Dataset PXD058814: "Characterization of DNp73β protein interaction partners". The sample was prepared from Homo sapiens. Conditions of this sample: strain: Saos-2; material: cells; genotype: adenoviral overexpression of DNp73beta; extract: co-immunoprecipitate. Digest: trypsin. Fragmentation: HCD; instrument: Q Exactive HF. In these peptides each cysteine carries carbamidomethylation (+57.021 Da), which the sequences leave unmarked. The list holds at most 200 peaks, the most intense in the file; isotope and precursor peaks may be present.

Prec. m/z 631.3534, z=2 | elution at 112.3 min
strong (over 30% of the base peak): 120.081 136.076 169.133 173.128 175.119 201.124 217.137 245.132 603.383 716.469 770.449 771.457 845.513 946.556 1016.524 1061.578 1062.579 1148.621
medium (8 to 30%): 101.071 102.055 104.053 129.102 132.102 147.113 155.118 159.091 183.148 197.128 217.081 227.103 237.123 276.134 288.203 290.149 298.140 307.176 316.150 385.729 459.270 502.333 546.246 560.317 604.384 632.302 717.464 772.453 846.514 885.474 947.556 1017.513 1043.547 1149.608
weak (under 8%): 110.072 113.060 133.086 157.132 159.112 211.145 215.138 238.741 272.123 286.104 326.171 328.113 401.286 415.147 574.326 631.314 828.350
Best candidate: LSDTELTTLLR, probability 99%
Modifications: none; Theoretical neutral mass: 1260.6925 Da; Bond coverage: 10 of 10; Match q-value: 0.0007; Source protein: Emerin (EMD, P50402); Location: 7-17; Protein's organism: Homo sapiens; Measured neutral mass: 1260.692 Da; Order not shown by the fragments: none
Identified fragments:
| m/z | ion |
|---|---|
| 102.055 | Imm-E |
| 173.128 | a2 |
| 175.119 | y1 |
| 201.124 | b2 |
| 288.203 | y2 |
| 298.140 | b3-H2O |
| 316.150 | b3 |
| 401.286 | y3 |
| 502.333 | y4 |
| 546.246 | b5 |
| 603.383 | y5 |
| 604.384 | y5 iso1 |
| 716.469 | y6 |
| 845.513 | y7 |
| 846.514 | y7 iso1 |
| 946.556 | y8 |
| 947.556 | y8 iso1 |
| 1061.578 | y9 |
| 1062.579 | y9 iso1 |
| 1148.621 | y10 |